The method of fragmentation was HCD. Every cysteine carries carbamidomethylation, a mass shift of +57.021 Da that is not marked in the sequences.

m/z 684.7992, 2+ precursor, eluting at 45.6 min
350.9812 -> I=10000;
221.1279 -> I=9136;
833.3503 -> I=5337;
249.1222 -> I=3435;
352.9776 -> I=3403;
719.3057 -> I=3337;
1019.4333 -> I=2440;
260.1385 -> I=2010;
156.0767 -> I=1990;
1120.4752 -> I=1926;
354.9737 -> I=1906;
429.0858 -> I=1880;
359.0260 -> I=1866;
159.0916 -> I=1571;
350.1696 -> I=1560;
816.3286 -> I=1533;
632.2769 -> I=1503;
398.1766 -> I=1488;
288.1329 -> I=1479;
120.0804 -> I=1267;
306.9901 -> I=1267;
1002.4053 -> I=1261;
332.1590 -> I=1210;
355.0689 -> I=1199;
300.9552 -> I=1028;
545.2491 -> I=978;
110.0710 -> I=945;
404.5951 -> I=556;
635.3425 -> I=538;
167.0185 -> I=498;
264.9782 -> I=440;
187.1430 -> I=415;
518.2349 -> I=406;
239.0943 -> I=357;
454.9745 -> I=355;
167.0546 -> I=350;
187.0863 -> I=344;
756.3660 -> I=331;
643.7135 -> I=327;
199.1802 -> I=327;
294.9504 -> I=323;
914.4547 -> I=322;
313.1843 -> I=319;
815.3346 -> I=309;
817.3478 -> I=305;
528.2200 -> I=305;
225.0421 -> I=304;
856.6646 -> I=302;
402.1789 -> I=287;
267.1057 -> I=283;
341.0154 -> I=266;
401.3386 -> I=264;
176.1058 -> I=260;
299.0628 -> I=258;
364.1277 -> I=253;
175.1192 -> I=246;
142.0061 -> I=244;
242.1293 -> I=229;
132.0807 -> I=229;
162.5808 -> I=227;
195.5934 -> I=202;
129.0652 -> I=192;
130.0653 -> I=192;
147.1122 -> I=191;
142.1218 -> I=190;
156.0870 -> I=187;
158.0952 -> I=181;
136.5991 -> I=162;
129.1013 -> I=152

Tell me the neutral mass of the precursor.
1367.584 Da; that is (m/z − 1.00728) times 2.

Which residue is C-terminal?
Histidine (H).

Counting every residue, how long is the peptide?
11 amino acid residues.

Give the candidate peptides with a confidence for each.
TFTWNSSFNQH, 0.99

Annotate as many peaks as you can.
110.0710: imm. H | 120.0804: imm. F | 156.0767: y1 | 159.0916: imm. W | 221.1279: a2 | 249.1222: b2 | 260.1385: int TW-28 | 267.1057: y2-17 | 288.1329: int TW | 332.1590: b3-18 | 350.1696: b3 | 398.1766: y3 | 402.1789: int TWN | 518.2349: b4-18 | 528.2200: y4-17 | 545.2491: y4 | 632.2769: y5 | 719.3057: y6 | 815.3346: y7-18 | 816.3286: y7-17 | 833.3503: y7 | 1002.4053: y8-17 | 1019.4333: y8 | 1120.4752: y9